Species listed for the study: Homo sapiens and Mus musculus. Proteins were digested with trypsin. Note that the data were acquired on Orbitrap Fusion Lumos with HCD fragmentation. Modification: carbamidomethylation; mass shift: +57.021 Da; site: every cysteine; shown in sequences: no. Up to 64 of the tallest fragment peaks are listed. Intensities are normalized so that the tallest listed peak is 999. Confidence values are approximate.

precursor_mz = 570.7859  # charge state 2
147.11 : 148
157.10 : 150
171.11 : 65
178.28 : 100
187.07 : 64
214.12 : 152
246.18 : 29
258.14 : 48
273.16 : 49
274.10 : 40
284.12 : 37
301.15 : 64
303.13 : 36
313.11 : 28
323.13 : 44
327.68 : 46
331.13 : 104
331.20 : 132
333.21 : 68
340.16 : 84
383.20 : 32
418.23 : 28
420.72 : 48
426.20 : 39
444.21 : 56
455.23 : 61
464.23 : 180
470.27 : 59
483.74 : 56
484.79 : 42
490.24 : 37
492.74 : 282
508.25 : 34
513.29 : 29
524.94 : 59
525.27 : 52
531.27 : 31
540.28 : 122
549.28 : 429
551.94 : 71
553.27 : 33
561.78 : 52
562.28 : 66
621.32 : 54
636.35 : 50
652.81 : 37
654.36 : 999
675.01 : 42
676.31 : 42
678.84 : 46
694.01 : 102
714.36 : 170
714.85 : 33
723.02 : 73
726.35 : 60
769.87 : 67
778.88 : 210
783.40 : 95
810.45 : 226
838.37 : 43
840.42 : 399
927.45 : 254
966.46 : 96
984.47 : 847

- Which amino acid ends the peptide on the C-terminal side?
  K = lysine.

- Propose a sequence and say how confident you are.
  - (+43.01)-LGSGEPSHSVK (confidence 85%)

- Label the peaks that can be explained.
  147.11 -> y(1), 157.10 -> b(1), 187.07 -> int. GE, 214.12 -> b(2), 246.18 -> y(2), 273.16 -> a(3), 274.10 -> int. SGE, 284.12 -> int. GEP, 301.15 -> b(3), 327.68 -> y(6)++, 331.13 -> int. GSGE, 333.21 -> y(3), 340.16 -> b(4)-H2O, 383.20 -> y(7)-H2O++, 420.72 -> y(8)++, 455.23 -> y(9)-H2O++, 464.23 -> y(9)++, 470.27 -> y(4), 483.74 -> y(10)-H2O++, 492.74 -> y(10)++, 508.25 -> int. PSHSV, 540.28 -> y(5)-NH3, 561.78 -> precursor-H2O++, 562.28 -> precursor-NH3++, 636.35 -> y(6)-H2O, 654.36 -> y(6), 783.40 -> y(7), 840.42 -> y(8), 927.45 -> y(9), 966.46 -> y(10)-H2O, 984.47 -> y(10)

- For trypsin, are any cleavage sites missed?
  None were missed.

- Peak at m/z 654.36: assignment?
  It is y(6) at m/z 654.36: the last 6 residues (PSHSVK), charge 1+.

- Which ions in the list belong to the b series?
  b1, b2 and b3.